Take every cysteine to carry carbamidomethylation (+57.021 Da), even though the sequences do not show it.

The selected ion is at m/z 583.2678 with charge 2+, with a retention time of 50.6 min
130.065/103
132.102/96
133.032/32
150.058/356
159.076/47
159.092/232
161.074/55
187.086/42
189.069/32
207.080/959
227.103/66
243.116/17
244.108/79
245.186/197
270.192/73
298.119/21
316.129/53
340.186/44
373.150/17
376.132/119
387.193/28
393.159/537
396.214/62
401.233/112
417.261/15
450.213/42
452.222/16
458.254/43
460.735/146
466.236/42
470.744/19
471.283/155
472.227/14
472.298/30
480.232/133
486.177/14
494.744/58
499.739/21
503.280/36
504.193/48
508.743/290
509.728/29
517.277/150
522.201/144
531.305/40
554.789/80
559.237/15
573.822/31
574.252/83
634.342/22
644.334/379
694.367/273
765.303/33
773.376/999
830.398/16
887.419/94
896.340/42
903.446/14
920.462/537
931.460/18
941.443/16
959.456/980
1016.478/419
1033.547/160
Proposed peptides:
  RLMGWEWGM: 0.99
Modified residues: none
Calculated mass: 1164.5209 Da
Precursor error: +0.2 ppm
Share of listed intensity explained: 67%
Backbone bonds with an ion: 7 of 8
Measured neutral mass: 1164.521 Da
Stretches of unproven order: R1-L2
Matched peaks:
130.065/103 = ?
132.102/96 = ?
133.032/32 = ?
150.058/356 = y1
159.076/47 = ?
159.092/232 = immonium W
161.074/55 = ?
187.086/42 = ?
189.069/32 = y2-H2O
207.080/959 = y2
227.103/66 = ?
243.116/17 = ?
244.108/79 = internal GW
245.186/197 = ?
270.192/73 = b2
298.119/21 = internal WE-H2O
316.129/53 = internal WE
340.186/44 = ?
373.150/17 = internal GWE
376.132/119 = ?
387.193/28 = b6++
393.159/537 = y3
396.214/62 = ?
401.233/112 = b3
417.261/15 = ?
450.213/42 = ?
452.222/16 = ?
458.254/43 = b4
460.735/146 = ?
466.236/42 = ?
470.744/19 = ?
471.283/155 = ?
472.227/14 = ?
472.298/30 = ?
480.232/133 = b7++
486.177/14 = ?
494.744/58 = ?
499.739/21 = b8-H2O++
503.280/36 = ?
504.193/48 = y4-H2O
508.743/290 = b8++
509.728/29 = ?
517.277/150 = ?
522.201/144 = y4
531.305/40 = ?
554.789/80 = ?
559.237/15 = ?
573.822/31 = ?
574.252/83 = ?
634.342/22 = ?
644.334/379 = b5
694.367/273 = ?
765.303/33 = y6
773.376/999 = b6
830.398/16 = ?
887.419/94 = ?
896.340/42 = y7
903.446/14 = ?
920.462/537 = ?
931.460/18 = a7
941.443/16 = b7-H2O
959.456/980 = b7
1016.478/419 = b8
1033.547/160 = ?

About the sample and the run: Conditions of this sample: run type: standard. Fragmentation type: HCD. No biological sample was used; the peptides were synthesised.